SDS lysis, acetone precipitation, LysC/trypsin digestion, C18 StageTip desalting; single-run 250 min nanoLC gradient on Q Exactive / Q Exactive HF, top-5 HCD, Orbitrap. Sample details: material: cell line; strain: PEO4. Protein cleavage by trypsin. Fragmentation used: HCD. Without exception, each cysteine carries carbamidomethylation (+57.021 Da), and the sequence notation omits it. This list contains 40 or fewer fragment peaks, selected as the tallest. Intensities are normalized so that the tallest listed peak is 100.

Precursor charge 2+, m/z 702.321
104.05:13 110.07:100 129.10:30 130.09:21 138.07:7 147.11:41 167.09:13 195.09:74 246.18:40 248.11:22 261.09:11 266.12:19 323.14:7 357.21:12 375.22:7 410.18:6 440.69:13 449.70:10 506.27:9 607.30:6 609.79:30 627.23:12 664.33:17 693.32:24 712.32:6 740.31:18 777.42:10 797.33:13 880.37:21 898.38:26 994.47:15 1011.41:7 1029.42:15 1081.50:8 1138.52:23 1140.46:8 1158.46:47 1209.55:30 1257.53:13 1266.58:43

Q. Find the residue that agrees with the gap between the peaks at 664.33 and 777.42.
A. Observed difference: 113.09. Matching residue: leucine or isoleucine (L/I). Residue mass: 113.08.

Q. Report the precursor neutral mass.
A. 1402.627 Da, from (m/z − 1.00728) × 2.

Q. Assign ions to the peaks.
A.
147.11: y1+ +K
246.18: y2+ +V
375.22: y3+ +E
607.30: y5+ +TM
664.33: y6+ +G
777.42: y7+ +L
994.47: y9+ +GC
1081.50: y10+ +S
1138.52: y11+ +G
1209.55: y12+ +A
1266.58: y13+ +G
195.09: b2+ +HG
266.12: b3+ +A
323.14: b4+ +G
410.18: b5+ +S
627.23: b7+ +GC
740.31: b8+ +L
797.33: b9+ +G
898.38: b10+ +T
449.70: b10++
1029.42: b11+ +M
1158.46: b12+ +E
1257.53: b13+ +V
129.10: y1-H2O+
130.09: y1-NH3+
357.21: y3-H2O+
248.11: b3-H2O+
880.37: b10-H2O+
440.69: b10-H2O++
1011.41: b11-H2O+
1140.46: b12-H2O+
167.09: a2+
712.32: a8+
693.32: parent-H2O++
261.09: ME internal
104.05: immonium M
110.07: immonium H

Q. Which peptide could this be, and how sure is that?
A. HGAGSGCLGTMEVK (prob. 0.99)

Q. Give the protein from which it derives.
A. Partitioning defective 6 homolog beta (PARD6B, Q9BYG5), residues 7 to 20.